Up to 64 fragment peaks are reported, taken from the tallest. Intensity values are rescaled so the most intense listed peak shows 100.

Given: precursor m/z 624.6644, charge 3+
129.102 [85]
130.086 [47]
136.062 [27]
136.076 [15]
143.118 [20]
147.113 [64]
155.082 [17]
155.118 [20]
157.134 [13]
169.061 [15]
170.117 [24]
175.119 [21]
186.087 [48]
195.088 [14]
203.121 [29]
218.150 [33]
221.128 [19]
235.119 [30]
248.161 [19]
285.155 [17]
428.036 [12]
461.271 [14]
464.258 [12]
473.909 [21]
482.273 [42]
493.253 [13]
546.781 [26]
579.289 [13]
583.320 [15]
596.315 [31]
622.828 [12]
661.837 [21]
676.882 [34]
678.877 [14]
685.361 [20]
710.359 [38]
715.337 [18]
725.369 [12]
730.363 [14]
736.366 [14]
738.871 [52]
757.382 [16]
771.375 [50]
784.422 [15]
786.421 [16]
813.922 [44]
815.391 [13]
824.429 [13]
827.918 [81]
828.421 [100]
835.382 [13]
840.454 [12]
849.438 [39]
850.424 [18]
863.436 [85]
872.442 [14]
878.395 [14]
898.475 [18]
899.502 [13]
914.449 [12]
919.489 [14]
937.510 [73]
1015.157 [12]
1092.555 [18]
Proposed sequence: SADRWQAVAEREAALAK
Confidence in the match: probable
Other possibilities: n/a
Modified residues: none
Monoisotopic mass: 1870.9650 Da
Intensity explained: 32%
Source protein: HATPase superfamily protein (CCNA_01083, A0A0H3C7A1)
Location: 227-243
Taxon: Caulobacter vibrioides
Measured neutral mass: 1870.971 Da
Residues the ladder does not order: S1-V8, A9-A14
Ions assigned:
129.102: y1-H2O
130.086: y1-NH3
147.113: y1
218.150: y2
771.375: b14²⁺
827.918: b15²⁺
828.421: b15²⁺ M+1
863.436: b16²⁺
914.449: b8

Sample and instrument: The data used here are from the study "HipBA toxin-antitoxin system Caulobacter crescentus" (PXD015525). The sample comes from Caulobacter vibrioides NA1000. Conditions of this sample: strain: NA1000; material: cells; genotype: wild type; time: exponential phase; medium: PYE; extract: SCX fraction, IMAC phosphopeptide enrichment. Proteins were digested with trypsin. Recorded with HCD fragmentation (instrument: Q Exactive).